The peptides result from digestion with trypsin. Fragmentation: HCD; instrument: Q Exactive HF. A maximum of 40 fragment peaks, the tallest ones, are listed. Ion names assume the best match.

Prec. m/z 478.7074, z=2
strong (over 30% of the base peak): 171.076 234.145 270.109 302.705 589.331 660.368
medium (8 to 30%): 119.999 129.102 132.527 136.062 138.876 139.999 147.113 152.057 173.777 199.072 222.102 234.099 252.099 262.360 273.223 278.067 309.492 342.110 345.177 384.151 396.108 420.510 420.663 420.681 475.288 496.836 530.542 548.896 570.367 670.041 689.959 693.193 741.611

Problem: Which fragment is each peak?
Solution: y1 (147.113), y2 (234.145), y4 (475.288), y5 (589.331), y6 (660.368), y1-H2O (129.102), y3-NH3 (345.177), b2-H3PO4 (199.072), b3-H3PO4 (270.109), b4-H3PO4 (384.151)

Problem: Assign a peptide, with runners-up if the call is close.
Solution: S[Phospho]EANLQSK, secure, 99%

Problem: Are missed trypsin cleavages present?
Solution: No site was missed.

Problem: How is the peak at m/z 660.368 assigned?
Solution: The m/z 660.368 peak is y6, meaning the last 6 residues (ANLQSK), charge 1+.

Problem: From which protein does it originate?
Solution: P2Y purinoceptor 1 (P2RY1, P47900), residues 346 to 353.